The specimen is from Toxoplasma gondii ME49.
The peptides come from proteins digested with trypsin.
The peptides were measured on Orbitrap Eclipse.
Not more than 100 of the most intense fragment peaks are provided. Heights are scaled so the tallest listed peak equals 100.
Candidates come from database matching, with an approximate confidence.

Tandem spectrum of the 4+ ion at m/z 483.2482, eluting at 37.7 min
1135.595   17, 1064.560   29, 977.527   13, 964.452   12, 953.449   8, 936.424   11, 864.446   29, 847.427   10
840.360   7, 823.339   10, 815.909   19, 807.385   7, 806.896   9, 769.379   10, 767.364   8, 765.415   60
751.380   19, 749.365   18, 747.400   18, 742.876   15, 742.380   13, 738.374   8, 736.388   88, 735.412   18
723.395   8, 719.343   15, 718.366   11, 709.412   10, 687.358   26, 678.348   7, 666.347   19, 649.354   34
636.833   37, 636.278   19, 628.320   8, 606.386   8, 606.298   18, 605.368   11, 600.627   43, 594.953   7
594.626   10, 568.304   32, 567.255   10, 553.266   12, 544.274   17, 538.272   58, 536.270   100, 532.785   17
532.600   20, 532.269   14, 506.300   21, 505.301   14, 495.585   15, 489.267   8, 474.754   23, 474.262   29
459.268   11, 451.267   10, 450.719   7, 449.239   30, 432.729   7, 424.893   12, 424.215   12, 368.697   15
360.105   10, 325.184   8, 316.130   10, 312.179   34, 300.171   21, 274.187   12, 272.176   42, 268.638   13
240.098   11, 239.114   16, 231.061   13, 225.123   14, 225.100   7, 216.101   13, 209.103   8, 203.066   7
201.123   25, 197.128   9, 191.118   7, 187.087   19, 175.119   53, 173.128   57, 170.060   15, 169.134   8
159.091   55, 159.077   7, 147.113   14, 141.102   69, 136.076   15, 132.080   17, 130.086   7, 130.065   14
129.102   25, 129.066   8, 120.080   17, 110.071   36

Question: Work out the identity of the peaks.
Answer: 175.119 y1 +R, 312.179 y2 +H, 449.239 y3 +H, 225.123 y3++, 536.270 y4 +S, 268.638 y4++, 649.354 y5 +L, 325.184 y5++, 736.388 y6 +S, 368.697 y6++, 864.446 y7 +Q, 432.729 y7++, 977.527 y8 +L, 489.267 y8++, 1064.560 y9 +S, 532.785 y9++, 1135.595 y10 +A, 568.304 y10++, 636.833 y11++ +H, 424.893 y11+++, 687.358 y12++ +T, 751.380 y13++ +Q, 815.909 y14++ +E, 544.274 y14+++, 606.298 y15+++ +W, 300.171 b2 +LW, 953.449 b8, 847.427 y7-NH3, 424.215 y7-NH3++, 628.320 y11-NH3++, 678.348 y12-H2O++, 742.380 y13-H2O++, 742.876 y13-NH3++, 806.896 y14-H2O++, 936.424 b8-NH3, 272.176 a2, 159.077 int AS, 173.128 int SL-CO, 201.123 int SL, 209.103 int HA, 225.100 int SH, 239.114 int TH, 316.130 int WE, 110.071 imm H, 159.091 imm W

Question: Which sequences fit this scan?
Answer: LWEQTHASLQSLSHHR
Reliability: confident, 99%

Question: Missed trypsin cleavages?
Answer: There are none.

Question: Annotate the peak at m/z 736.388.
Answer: The ion at m/z 736.388 is y6, corresponding to the last 6 residues (SLSHHR), charge 1+.

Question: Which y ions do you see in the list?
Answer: y1, y2, y3, y4, y5, y6, y7, y8, y9, y10, y11, y12, y13, y14 and y15.